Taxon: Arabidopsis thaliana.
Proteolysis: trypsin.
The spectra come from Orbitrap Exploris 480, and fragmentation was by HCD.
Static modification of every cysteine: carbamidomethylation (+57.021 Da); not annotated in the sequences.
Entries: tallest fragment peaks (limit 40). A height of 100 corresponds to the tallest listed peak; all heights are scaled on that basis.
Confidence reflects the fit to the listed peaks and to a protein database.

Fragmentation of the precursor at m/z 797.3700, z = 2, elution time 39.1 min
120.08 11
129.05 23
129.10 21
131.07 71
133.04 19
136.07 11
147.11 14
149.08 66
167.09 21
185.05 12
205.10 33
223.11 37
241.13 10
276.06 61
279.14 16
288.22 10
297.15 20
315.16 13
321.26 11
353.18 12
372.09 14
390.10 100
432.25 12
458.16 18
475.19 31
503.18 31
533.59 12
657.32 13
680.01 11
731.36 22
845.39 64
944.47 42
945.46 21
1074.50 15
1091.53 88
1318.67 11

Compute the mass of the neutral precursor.
1592.725 Da, where the mass equals 2 times (m/z − 1.00728).

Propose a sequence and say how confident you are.
CDNIFVNGNQGEVK
ID confidence: firm, 99%

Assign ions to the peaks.
imm(F) = 120.08; y1-H2O = 129.10; a1 = 133.04; y1 = 147.11; b2 = 276.06; b3-H2O = 372.09; b3 = 390.10; a4 = 475.19; b4 = 503.18; y6-NH3 = 657.32; y7 = 731.36; y8 = 845.39; y9 = 944.47; y10-NH3 = 1074.50; y10 = 1091.53; y12 = 1318.67

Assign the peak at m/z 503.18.
The peak at m/z 503.18 is b4: the first 4 residues (CDNI), charge 1+.

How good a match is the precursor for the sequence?
We calculate m/z 797.3699, so the error is +0.1 ppm.

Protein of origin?
Serine/threonine-protein kinase WNK1 (WNK1, Q9CAV6), residues 155 to 168 (not unique: other genes encoding it, 1).